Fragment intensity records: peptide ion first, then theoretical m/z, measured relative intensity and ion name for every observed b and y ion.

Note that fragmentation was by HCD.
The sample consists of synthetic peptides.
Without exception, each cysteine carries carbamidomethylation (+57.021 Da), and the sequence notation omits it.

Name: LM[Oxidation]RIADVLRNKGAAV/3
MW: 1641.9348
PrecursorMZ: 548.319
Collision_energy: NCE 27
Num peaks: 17
118.086 12 y(1)
189.123 20 y(2)
317.182 2 y(4)
358.692 7 b(6)^2+
408.226 2 b(7)^2+
414.756 4 y(8)^2+
464.290 100 y(9)^2+
542.818 3 b(9)^2+
599.840 3 b(10)^2+
613.864 5 y(12)^2+
663.887 12 b(11)^2+
692.398 10 b(12)^2+
715.421 2 y(7)
716.376 39 b(6)
727.917 35 b(13)^2+
763.435 24 b(14)^2+
815.444 6 b(7)

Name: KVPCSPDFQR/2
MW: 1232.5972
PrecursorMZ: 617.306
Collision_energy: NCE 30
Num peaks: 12
175.119 9 y(1)
228.171 5 b(2)
450.246 8 y(3)
455.198 1 y(7)^2+
503.724 100 y(8)^2+
553.258 5 y(9)^2+
565.273 1 y(4)
662.326 11 y(5)
749.358 19 y(6)
909.388 10 y(7)
1006.441 67 y(8)
1105.510 5 y(9)

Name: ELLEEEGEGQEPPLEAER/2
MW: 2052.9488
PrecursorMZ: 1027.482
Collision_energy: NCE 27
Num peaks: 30
175.119 5 y(1)
243.134 20 b(2)
304.162 5 y(2)
356.218 6 b(3)
375.199 16 y(3)
485.261 7 b(4)
504.241 10 y(4)
614.303 6 b(5)
617.325 1 y(5)
656.312 1 y(12)^2+
714.378 8 y(6)
720.834 1 y(13)^2+
743.346 7 b(6)
785.355 2 y(14)^2+
800.367 4 b(7)
811.431 100 y(7)
849.876 1 y(15)^2+
906.418 1 y(16)^2+
929.410 6 b(8)
940.473 18 y(8)
986.431 2 b(9)
1068.532 5 y(9)
1114.490 5 b(10)
1125.553 24 y(10)
1243.532 10 b(11)
1254.596 6 y(11)
1311.618 19 y(12)
1440.660 10 y(13)
1569.703 6 y(14)
1698.745 3 y(15)

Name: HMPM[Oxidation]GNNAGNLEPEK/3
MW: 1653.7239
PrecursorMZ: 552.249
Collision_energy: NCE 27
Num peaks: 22
147.113 15 y(1)
269.107 22 b(2)
276.155 3 y(2)
285.612 2 b(5)^2+
342.633 7 b(6)^2+
373.208 72 y(3)
399.655 44 b(7)^2+
429.222 3 y(8)^2+
435.173 61 b(8)^2+
502.251 18 y(4)
513.195 20 b(4)
543.265 16 y(10)^2+
570.216 3 b(5)
577.247 8 b(11)^2+
615.335 17 y(5)
684.259 9 b(6)
729.378 16 y(6)
786.399 100 y(7)
798.302 28 b(7)
857.436 17 y(8)
869.339 4 b(8)
971.479 10 y(9)

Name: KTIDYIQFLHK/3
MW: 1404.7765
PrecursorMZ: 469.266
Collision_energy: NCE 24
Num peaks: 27
147.113 8 y(1)
230.150 2 b(2)
272.666 5 y(4)^2+
284.172 17 y(2)
336.695 10 y(5)^2+
343.234 2 b(3)
367.708 3 b(6)^2+
393.237 7 y(6)^2+
397.256 14 y(3)
431.737 2 b(7)^2+
458.261 26 b(4)
474.769 14 y(7)^2+
505.271 2 b(8)^2+
532.282 9 y(8)^2+
544.324 59 y(4)
588.824 17 y(9)^2+
621.324 100 b(5)
630.343 10 b(10)^2+
639.348 48 y(10)^2+
672.383 76 y(5)
734.408 29 b(6)
785.467 7 y(6)
862.467 7 b(7)
948.530 3 y(7)
1009.535 2 b(8)
1063.557 11 y(8)
1122.619 2 b(9)

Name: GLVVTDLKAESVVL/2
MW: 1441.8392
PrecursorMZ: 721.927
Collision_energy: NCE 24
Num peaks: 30
132.102 9 y(1)
171.113 13 b(2)
231.170 99 y(2)
270.181 60 b(3)
330.239 2 y(3)
369.250 24 b(4)
417.271 5 y(4)
449.274 1 b(9)^2+
470.297 11 b(5)
513.795 4 b(10)^2+
546.313 1 y(5)
557.311 34 b(11)^2+
585.324 6 b(6)
587.340 1 y(11)^2+
606.845 35 b(12)^2+
617.350 1 y(6)
636.874 1 y(12)^2+
656.380 26 b(13)^2+
698.408 15 b(7)
745.445 7 y(7)
858.529 6 y(8)
897.540 5 b(9)
973.556 12 y(9)
1026.583 18 b(10)
1074.604 31 y(10)
1113.615 36 b(11)
1173.672 19 y(11)
1212.683 100 b(12)
1272.741 2 y(12)
1311.752 9 b(13)

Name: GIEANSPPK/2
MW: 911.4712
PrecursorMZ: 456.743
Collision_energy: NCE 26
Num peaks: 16
147.113 2 y(1)
171.113 26 b(2)
244.166 6 y(2)
271.650 1 y(5)^2+
300.155 6 b(3)
341.218 25 y(3)
371.193 1 b(4)
371.690 2 y(7)^2+
428.250 7 y(4)
485.235 1 b(5)
542.293 9 y(5)
572.267 1 b(6)
613.330 32 y(6)
669.320 1 b(7)
742.373 100 y(7)
766.373 1 b(8)

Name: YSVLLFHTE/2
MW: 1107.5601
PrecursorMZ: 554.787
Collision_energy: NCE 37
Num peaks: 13
148.060 5 y(1)
249.108 15 y(2)
251.103 49 b(2)
350.171 10 b(3)
380.205 8 y(6)^2+
386.167 100 y(3)
481.261 3 b(8)^2+
533.235 31 y(4)
646.320 27 y(5)
723.408 2 b(6)
759.404 27 y(6)
858.472 9 y(7)
945.504 11 y(8)